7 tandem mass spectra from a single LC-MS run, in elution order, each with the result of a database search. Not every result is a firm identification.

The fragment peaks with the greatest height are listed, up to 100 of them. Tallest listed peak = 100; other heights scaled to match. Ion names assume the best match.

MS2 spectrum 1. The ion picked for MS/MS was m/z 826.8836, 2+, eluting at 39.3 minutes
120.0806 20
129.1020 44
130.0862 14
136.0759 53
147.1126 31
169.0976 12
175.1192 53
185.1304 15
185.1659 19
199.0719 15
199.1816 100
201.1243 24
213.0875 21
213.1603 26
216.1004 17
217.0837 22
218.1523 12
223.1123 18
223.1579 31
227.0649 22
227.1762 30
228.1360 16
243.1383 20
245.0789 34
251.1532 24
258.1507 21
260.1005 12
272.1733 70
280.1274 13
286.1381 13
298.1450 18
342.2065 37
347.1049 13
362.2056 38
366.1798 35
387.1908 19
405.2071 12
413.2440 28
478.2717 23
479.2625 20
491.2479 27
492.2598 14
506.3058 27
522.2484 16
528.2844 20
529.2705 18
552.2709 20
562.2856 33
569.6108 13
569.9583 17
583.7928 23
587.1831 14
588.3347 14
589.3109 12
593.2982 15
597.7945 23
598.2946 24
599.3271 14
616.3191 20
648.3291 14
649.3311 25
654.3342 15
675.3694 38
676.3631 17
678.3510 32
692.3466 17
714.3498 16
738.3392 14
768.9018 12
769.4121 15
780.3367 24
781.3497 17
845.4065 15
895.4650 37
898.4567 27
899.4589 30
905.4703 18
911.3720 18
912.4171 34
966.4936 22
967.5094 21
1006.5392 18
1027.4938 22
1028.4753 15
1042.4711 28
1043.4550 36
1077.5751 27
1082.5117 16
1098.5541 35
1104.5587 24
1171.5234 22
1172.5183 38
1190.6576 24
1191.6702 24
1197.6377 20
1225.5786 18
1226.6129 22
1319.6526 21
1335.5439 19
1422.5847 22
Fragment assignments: 147.11 is y1 | 362.21 is y3 | 491.25 is y4 | 562.29 is y5 | 675.37 is y6 | 966.49 is y9 | 1225.58 is y12 | 129.10 is y1-H2O | 130.09 is y1-NH3 | 136.08 is imm Y
Proposed peptide: GLEQGSDAGYLAESQK (confidence 0.90)
Molecular formula: C69H109N19O28
Explained intensity: 13%
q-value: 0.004
Species: Mus musculus
Cleavage: one end was not made by the enzyme

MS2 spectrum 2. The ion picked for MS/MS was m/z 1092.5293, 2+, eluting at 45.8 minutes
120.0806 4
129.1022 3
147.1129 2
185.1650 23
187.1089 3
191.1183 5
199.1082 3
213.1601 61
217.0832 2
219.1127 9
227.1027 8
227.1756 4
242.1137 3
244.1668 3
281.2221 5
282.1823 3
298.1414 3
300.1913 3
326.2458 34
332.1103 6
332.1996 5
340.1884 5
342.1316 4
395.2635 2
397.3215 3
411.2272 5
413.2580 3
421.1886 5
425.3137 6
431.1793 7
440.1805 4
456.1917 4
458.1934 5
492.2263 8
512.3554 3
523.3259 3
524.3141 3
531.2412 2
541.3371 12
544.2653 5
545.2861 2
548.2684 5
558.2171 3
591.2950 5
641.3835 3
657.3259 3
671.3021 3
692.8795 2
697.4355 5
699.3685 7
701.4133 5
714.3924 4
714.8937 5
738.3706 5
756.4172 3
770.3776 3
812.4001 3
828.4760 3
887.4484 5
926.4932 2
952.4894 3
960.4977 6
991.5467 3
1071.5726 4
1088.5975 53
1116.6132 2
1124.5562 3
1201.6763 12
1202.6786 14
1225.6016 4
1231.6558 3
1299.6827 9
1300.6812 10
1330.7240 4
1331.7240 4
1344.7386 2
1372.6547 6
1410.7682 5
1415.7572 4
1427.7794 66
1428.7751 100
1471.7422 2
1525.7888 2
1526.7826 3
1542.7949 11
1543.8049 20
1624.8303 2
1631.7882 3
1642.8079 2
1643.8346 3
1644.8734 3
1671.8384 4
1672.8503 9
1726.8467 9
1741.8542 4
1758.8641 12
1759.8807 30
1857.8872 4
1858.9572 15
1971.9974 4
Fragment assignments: 147.11 is y1 | 421.19 is y4 | 492.23 is y5 | 591.30 is y6 | 738.37 is y7 | 952.49 is y9 | 1124.56 is y11 | 1225.60 is y12 | 1372.65 is y13 | 1471.74 is y14 | 1542.79 is y15 | 1726.85 is y17 | 242.11 is b3 | 458.19 is b5 | 129.10 is y1-H2O | 187.11 is y2-NH3 | 440.18 is b5-H2O | 120.08 is imm F | 1543.80 is y15 isotope
Proposed peptide: PGSSEPSAVFTGDTLFVAGC(+57.02)GK (confidence 0.90)
Molecular formula: C95H146N24O33S
Explained intensity: 13%
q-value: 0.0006
Species: Mus musculus

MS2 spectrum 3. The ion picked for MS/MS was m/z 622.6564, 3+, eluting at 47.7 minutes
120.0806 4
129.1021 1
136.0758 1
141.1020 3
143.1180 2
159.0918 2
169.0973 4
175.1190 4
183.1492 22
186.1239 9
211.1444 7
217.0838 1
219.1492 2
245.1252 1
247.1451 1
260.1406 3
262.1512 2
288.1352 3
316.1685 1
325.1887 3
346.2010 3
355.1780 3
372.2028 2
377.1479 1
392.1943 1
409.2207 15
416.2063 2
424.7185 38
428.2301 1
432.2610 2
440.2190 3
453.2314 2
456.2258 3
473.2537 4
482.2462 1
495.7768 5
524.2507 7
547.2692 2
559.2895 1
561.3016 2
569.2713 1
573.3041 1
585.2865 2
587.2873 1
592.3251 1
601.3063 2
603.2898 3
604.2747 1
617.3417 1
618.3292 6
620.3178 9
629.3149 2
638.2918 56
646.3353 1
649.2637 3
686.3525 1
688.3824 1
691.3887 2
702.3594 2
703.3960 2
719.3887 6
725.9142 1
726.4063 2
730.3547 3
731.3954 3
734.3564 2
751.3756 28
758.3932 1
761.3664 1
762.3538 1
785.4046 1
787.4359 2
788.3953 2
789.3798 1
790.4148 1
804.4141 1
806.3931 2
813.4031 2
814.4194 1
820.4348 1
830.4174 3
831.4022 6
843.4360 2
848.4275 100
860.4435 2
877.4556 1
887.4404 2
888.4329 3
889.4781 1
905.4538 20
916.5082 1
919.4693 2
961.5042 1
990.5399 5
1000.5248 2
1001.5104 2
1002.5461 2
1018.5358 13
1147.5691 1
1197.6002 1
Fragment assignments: 175.12 is y1 | 262.15 is y2 | 409.22 is y3 | 524.25 is y4 | 638.29 is y5 | 751.38 is y6 | 961.50 is y8 | 1147.57 is y10 | 288.14 is b2 | 473.25 is b3 | 620.32 is b4 | 719.39 is b5 | 848.43 is b6 | 424.72 is b6++ | 905.45 is b7 | 453.23 is b7++ | 1018.54 is b8 | 245.13 is y2-NH3 | 392.19 is y3-NH3 | 734.36 is y6-NH3 | 456.23 is b3-NH3 | 603.29 is b4-NH3 | 702.36 is b5-NH3 | 830.42 is b6-H2O | 831.40 is b6-NH3 | 416.21 is b6-NH3++ | 887.44 is b7-H2O | 888.43 is b7-NH3 | 1000.52 is b8-H2O | 1001.51 is b8-NH3 | 260.14 is a2 | 592.33 is a4 | 691.39 is a5 | 820.43 is a6 | 877.46 is a7 | 990.54 is a8 | 183.15 is internal LP-CO | 211.14 is internal LP | 219.15 is internal FV-CO | 247.15 is internal FV | 325.19 is internal PIN | 372.20 is internal WK(+57.02) | 377.15 is internal NDF | 432.26 is internal K(+57.02)FV | 561.30 is internal K(+57.02)FVE | 587.29 is internal PINDF | 120.08 is imm F | 159.09 is imm W
Proposed peptide: TWK(+57.02)FVEGLPINDFSR (confidence 0.80); alternatively (+57.02)-TWKFVEGLPINDFSR (confidence 0.10)
Species: Mus musculus

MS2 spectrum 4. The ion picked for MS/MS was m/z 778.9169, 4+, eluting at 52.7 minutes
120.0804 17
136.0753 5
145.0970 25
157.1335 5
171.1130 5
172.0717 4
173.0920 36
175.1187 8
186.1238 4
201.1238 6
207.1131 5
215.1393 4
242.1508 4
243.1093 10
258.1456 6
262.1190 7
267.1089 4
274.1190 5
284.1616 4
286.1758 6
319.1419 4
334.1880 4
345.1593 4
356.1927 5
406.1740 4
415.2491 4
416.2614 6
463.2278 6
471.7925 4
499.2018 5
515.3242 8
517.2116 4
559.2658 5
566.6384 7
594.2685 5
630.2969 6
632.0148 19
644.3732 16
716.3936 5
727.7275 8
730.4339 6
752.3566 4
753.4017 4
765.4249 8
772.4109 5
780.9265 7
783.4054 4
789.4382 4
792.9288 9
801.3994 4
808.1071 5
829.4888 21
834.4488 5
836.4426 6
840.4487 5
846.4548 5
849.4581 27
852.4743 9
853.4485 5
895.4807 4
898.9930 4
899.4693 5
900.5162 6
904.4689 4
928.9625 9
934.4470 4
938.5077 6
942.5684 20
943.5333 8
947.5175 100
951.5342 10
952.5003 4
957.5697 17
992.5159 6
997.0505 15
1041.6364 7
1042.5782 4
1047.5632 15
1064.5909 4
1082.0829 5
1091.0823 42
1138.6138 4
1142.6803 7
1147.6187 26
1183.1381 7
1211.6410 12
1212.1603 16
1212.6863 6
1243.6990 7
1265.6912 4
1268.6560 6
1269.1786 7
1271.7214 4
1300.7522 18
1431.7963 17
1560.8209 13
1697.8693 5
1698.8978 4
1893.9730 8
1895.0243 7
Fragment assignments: 175.12 is y1 | 416.26 is y3 | 515.32 is y4 | 644.37 is y5 | 829.49 is y6 | 415.25 is y6++ | 942.57 is y7 | 471.79 is y7++ | 1041.64 is y8 | 1142.68 is y9 | 1300.75 is y11 | 1431.80 is y12 | 716.39 is y12++ | 1560.82 is y13 | 780.93 is y13++ | 1697.87 is y14 | 849.46 is y14++ | 566.64 is y14+++ | 898.99 is y15++ | 947.52 is y16++ | 632.01 is y16+++ | 997.05 is y17++ | 1047.56 is y18++ | 1091.08 is y19++ | 727.73 is y19+++ | 1147.62 is y20++ | 765.42 is y20+++ | 1183.14 is y21++ | 1211.64 is y22++ | 808.11 is y22+++ | 1268.66 is y23++ | 173.09 is b2 | 286.18 is b3 | 772.41 is y13-NH3++ | 840.45 is y14-H2O++ | 938.51 is y16-H2O++ | 1082.08 is y19-H2O++ | 1138.61 is y20-H2O++ | 801.40 is b9-H2O | 145.10 is a2 | 171.11 is internal IG | 172.07 is internal NG | 201.12 is internal LS | 242.15 is internal LQ | 243.11 is internal NGA | 258.15 is internal IGS | 262.12 is internal FN | 267.11 is internal HE | 319.14 is internal FNG | 334.19 is internal PVH | 356.19 is internal NGAL | 406.17 is internal GSFN | 463.23 is internal PVHE | 594.27 is internal PVHEM | 120.08 is imm F
Proposed peptide: TAIGSFNGALSTVPVHEMGTTVIK(+57.02)EVLQR (confidence 0.90)
Molecular formula: C136H226N38O43S
Explained intensity: 71%
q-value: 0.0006

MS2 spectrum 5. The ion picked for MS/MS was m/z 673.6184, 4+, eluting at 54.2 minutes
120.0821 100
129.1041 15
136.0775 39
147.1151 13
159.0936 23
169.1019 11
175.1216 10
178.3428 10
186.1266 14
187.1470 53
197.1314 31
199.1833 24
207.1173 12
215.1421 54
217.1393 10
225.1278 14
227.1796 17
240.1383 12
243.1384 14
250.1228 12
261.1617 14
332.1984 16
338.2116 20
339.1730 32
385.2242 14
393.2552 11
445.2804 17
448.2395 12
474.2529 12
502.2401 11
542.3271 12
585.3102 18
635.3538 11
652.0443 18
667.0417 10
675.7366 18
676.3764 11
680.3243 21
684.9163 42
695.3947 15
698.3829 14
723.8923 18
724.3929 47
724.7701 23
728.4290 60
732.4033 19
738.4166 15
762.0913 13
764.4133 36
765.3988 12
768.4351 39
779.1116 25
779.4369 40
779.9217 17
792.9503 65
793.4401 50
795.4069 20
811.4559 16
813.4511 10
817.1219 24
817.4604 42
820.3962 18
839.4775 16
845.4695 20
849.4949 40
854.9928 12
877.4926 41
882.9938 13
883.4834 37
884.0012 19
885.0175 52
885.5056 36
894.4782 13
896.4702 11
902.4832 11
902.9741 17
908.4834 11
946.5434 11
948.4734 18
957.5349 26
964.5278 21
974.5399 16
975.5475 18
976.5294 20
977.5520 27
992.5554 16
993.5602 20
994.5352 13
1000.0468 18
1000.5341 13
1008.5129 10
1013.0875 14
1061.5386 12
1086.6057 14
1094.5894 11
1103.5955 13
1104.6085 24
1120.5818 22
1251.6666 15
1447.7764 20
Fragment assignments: 147.12 is y1 | 332.20 is y4 | 445.28 is y5 | 684.92 is y13++ | 728.43 is y14++ | 792.95 is y15++ | 849.49 is y16++ | 885.02 is y17++ | 977.55 is y18++ | 652.04 is y18+++ | 1013.09 is y19++ | 675.74 is y19+++ | 1086.61 is y20++ | 779.11 is y21+++ | 817.12 is y22+++ | 243.14 is b2 | 129.10 is y1-H2O | 225.13 is b2-H2O | 339.17 is b3-H2O | 502.24 is b4-H2O | 215.14 is a2 | 120.08 is imm F | 136.08 is imm Y | 817.46 is y22+++ isotope
Proposed peptide: ELNYFAK(+57.02)ALESPERPFLAILGGAK (confidence 0.85)
Molecular formula: C125H195N31O35
Explained intensity: 35%
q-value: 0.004
Species: Mus musculus

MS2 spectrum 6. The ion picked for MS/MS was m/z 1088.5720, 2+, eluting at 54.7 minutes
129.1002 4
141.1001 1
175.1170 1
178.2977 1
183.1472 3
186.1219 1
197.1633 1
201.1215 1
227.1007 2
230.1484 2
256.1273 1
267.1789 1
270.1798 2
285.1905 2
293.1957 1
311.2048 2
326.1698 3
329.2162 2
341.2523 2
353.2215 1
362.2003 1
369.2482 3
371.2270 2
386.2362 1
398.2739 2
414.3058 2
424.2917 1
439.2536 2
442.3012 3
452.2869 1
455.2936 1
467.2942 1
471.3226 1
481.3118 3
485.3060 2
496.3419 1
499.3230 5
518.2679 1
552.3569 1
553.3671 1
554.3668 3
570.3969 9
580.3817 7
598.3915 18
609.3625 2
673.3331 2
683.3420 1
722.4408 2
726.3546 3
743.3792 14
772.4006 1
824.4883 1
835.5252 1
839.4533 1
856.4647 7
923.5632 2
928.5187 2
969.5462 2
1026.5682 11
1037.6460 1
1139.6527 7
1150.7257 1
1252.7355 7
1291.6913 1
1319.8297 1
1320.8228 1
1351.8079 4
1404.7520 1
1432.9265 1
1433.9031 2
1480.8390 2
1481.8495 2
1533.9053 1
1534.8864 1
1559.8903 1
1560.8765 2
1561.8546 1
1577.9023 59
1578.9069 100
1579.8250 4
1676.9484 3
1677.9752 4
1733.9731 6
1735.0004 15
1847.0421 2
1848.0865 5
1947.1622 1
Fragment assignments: 362.20 is y4 | 928.52 is y9 | 1291.69 is y12 | 1404.75 is y13 | 673.33 is b5 | 772.40 is b6 | 186.12 is y2-H2O
Proposed peptide: DWSK(+57.02)VVLAYEPVWAIGTGK (confidence 0.25)

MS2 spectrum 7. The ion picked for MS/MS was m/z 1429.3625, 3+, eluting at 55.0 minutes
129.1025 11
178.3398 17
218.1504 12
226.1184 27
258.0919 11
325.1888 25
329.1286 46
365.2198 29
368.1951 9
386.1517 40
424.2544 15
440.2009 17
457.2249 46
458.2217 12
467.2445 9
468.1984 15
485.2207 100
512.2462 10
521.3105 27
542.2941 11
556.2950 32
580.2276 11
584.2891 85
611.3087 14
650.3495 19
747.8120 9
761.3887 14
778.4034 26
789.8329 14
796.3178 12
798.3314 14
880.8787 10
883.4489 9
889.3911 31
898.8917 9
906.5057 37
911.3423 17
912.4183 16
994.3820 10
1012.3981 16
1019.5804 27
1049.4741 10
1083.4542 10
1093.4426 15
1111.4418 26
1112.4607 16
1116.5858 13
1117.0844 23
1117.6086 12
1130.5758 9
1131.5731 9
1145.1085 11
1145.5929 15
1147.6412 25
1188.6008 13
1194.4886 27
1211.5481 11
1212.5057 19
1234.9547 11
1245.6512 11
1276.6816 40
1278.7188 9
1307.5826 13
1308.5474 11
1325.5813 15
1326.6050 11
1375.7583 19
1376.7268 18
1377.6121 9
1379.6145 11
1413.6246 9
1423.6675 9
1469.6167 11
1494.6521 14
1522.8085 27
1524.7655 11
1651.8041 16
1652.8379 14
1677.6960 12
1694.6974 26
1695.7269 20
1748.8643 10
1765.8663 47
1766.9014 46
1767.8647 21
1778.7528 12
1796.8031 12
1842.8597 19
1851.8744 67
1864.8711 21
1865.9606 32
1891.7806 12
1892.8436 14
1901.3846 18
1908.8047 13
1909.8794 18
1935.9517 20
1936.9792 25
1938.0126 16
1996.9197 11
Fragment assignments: 218.15 is y2 | 365.22 is y3 | 521.31 is y5 | 650.35 is y6 | 778.40 is y7 | 906.51 is y8 | 1019.58 is y9 | 1147.64 is y10 | 1276.68 is y11 | 1375.76 is y12 | 1522.81 is y13 | 1766.90 is y15 | 1865.96 is y16 | 1936.98 is y17 | 1117.08 is y20++ | 1145.59 is y21++ | 1245.65 is y23++ | 258.09 is b2 | 329.13 is b3 | 386.15 is b4 | 485.22 is b5 | 584.29 is b6 | 912.42 is b9 | 1049.47 is b10 | 747.81 is b14++ | 798.33 is b15++ | 1694.70 is b16 | 129.10 is y1-H2O | 761.39 is y7-NH3 | 1748.86 is y15-H2O | 1842.86 is y34-NH3++ | 789.83 is b15-NH3++ | 1677.70 is b16-NH3 | 1778.75 is b17-NH3 | 889.39 is b17-H2O++ | 457.22 is a5 | 556.30 is a6 | 226.12 is internal PQ | 325.19 is internal PAGV | 368.20 is internal PQAA | 424.25 is internal PAGVV | 580.23 is internal PAC(+57.02)HN
Proposed peptide: C(+57.02)PAGVVPAC(+57.02)HNSEDTVTISGPQAAVN(+0.98)EFVEQLKQEGVFAK as its M+1 isotope (confidence 0.85)
Molecular formula: C185H290N50O63S2
Explained intensity: 55%
Species: Mus musculus

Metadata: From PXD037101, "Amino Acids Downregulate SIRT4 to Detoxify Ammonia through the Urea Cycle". Species: Mus musculus. Sample conditions: material: liver; extract: carbamyl-lysine peptide immunoenrichment. For digestion, trypsin was used. Fragmentation by HCD; spectra measured on Orbitrap Fusion Lumos.